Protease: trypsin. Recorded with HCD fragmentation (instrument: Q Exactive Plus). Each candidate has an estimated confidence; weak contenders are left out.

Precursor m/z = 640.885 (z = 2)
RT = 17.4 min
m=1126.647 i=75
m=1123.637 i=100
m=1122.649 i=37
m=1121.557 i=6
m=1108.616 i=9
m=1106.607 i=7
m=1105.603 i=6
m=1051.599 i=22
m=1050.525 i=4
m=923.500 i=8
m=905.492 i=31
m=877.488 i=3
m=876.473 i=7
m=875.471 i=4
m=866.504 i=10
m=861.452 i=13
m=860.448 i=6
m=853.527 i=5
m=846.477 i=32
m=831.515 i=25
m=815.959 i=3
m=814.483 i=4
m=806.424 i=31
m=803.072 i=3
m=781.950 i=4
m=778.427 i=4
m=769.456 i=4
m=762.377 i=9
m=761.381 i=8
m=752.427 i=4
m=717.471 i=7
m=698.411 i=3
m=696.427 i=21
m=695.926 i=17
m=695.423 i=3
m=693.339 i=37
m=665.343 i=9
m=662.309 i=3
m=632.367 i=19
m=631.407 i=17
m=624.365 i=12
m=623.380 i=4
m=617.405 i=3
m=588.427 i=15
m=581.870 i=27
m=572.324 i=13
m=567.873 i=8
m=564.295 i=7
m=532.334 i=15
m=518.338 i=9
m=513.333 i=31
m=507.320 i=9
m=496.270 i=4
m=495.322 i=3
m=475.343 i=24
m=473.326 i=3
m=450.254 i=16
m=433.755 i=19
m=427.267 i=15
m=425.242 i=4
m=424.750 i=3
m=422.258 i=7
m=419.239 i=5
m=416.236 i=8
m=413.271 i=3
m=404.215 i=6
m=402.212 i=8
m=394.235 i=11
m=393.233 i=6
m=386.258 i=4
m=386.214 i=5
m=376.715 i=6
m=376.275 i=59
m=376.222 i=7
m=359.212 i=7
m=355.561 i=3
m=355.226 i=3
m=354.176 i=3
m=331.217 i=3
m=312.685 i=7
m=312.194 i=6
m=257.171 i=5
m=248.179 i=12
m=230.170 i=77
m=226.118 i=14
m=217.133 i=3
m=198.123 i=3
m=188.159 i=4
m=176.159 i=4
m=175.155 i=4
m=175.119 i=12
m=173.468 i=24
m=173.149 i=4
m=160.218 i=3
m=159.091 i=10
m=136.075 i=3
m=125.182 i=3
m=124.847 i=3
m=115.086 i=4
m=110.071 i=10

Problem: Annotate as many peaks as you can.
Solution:
230.17 whole tag
376.28 y1
693.34 b4
806.42 b5
905.49 b6
475.34 y2
632.37 prec-NH3^2+
588.43 y3
665.34 a4
717.47 y4
564.30 b3
778.43 a5
136.08 immonium Y

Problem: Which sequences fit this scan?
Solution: [TMT6plex]-NGYEIVK[TMT6plex]
Confidence: fairly high

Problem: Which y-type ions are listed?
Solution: y1, y2, y3 and y4.

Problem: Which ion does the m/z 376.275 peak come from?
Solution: Assignment for m/z 376.275: y1, i.e. the last residue (K), charge 1+.

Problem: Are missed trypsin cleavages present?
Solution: There are none.